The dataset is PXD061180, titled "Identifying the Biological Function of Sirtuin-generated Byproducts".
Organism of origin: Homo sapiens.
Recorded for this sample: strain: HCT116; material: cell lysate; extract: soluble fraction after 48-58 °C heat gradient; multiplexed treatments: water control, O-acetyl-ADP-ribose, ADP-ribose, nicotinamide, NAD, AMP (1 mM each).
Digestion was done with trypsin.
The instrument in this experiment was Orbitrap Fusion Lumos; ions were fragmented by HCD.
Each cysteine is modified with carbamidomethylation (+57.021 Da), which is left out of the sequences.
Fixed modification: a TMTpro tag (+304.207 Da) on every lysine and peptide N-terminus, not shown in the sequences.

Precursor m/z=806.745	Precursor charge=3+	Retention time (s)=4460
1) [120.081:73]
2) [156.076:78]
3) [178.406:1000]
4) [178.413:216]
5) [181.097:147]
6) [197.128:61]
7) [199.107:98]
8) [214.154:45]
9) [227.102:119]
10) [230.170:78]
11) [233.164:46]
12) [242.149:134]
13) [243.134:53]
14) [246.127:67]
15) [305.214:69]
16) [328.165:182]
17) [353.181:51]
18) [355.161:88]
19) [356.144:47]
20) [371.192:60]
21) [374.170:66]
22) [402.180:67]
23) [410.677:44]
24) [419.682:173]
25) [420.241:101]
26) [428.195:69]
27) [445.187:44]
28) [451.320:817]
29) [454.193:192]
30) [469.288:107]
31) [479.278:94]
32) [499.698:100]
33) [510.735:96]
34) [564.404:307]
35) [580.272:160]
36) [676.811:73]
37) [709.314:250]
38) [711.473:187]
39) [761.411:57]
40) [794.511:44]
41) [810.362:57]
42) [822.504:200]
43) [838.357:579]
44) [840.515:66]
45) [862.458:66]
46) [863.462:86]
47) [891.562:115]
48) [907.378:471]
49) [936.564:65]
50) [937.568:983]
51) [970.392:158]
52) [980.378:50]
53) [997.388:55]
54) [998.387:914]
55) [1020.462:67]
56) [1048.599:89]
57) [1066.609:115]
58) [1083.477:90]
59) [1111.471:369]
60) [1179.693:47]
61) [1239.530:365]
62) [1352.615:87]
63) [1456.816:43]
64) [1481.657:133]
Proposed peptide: DCEECIQLEPT[Formyl]FIK (fairly high)
PTMs: formylation on T11; Calculated monoisotopic mass: 2417.2104 Da; Matched intensity: 65%; Backbone bonds with an ion: 13 of 13; Protein: Stress-induced-phosphoprotein 1 (STIP1, P31948); Protein's organism: Homo sapiens
Assignments:
| m/z | ion |
|---|---|
| 937.57 | y5 |
| 998.39 | b5 |
| 451.32 | y1 |
| 838.36 | b4 |
| 1111.47 | b6 |
| 1239.53 | b7 |
| 564.40 | y2 |
| 709.31 | b3 |
| 822.50 | y4-H2O |
| 711.47 | y3 |
| 580.27 | b2 |
| 970.39 | a5 |
| 242.15 | internal IQ |
| 1481.66 | b9 |
| 227.10 | internal EP |
| 1066.61 | y6 |
| 469.29 | y5 2+ |
| 420.24 | b1 |
| 199.11 | internal EP-CO |
| 1083.48 | a6 |
| 1048.60 | y6-H2O |
| 1352.62 | b8 |
| 120.08 | Imm-F |
| 305.21 | cleaved tag |
| 402.18 | internal CIQ |
| 374.17 | internal PT[Formyl]F |
| 840.52 | y4 |
| 371.19 | internal QLE |
| 810.36 | a4 |
| 243.13 | internal LE |
| 353.18 | internal QLE-H2O |
| 980.38 | b5-H2O |
| 356.14 | internal EPT[Formyl] |
| 1179.69 | y7 |
| 214.15 | internal IQ-CO |